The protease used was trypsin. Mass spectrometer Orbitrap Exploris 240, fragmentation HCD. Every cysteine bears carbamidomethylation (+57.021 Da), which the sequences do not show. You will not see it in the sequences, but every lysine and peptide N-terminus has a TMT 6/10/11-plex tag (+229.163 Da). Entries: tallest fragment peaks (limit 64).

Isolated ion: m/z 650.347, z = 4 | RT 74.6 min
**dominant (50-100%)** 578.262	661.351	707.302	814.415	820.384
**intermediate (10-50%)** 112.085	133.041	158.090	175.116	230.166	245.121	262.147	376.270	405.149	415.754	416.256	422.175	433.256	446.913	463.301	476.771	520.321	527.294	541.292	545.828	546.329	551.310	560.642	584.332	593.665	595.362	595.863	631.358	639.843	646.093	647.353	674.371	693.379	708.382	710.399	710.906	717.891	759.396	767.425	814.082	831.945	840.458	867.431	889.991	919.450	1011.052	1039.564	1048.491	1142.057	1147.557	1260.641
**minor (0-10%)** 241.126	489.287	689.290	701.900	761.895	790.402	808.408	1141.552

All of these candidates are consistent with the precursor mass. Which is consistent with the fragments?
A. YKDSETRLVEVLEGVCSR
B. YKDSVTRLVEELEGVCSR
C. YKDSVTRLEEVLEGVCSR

A, that is, YKDSETRLVEVLEGVCSR.

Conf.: 99%
Peak identities: immonium R-NH3 = 112.085 | immonium C(cam) = 133.041 | y1-NH3 = 158.090 | y1 = 175.116 | cleaved tag = 230.166 | y2-NH3 = 245.121 | y2 = 262.147 | y3-NH3 = 405.149 | y3 = 422.175 | b3^2 = 433.256 | b7^3 = 446.913 | b4^2 = 476.771 | b5^2 = 541.292 | b10^3 = 560.642 | y5 = 578.262 | b11^3 = 593.665 | b12^3 = 631.358 | parent-NH3^4 = 646.093 | b7-NH3^2 = 661.351 | b13^3 = 674.371 | y6-H2O = 689.290 | b14^3 = 693.379 | y6 = 707.302 | b8-NH3^2 = 717.891 | y13^2 = 759.396 | b9-NH3^2 = 767.425 | y7 = 820.384 | b10-NH3^2 = 831.945 | b10^2 = 840.458 | y15^2 = 867.431 | b11^2 = 889.991 | y8 = 919.450 | b13^2 = 1011.052 | b14^2 = 1039.564 | y9 = 1048.491 | y10 = 1147.557 | y11 = 1260.641